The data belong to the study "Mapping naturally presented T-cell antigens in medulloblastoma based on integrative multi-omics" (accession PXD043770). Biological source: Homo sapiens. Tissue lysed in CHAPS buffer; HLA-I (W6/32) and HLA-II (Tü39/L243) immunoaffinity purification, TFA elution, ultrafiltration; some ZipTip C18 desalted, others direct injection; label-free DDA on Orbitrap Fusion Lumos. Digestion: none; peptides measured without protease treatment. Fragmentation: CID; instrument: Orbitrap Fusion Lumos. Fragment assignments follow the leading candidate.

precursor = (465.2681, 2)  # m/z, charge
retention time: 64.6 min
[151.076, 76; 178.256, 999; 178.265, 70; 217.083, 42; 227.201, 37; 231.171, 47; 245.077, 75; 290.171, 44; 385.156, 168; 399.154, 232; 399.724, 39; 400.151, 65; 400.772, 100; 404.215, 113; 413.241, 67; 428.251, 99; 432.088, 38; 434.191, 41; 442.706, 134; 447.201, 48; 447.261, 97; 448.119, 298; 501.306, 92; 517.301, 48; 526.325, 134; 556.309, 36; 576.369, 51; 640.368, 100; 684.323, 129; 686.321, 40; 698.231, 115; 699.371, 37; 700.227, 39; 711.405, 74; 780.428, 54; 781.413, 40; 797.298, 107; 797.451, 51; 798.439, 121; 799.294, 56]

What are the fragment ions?
| m/z | ion |
|---|---|
| 290.171 | y3 |
| 404.215 | y4 |
| 517.301 | y5 |
| 413.241 | b4 |
| 526.325 | b5 |
| 640.368 | b6 |
| 711.405 | b7 |
| 798.439 | b8 |
| 699.371 | y7-H2O |
| 780.428 | b8-H2O |
| 781.413 | b8-NH3 |

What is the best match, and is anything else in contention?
{"VLAELNASL": 0.98}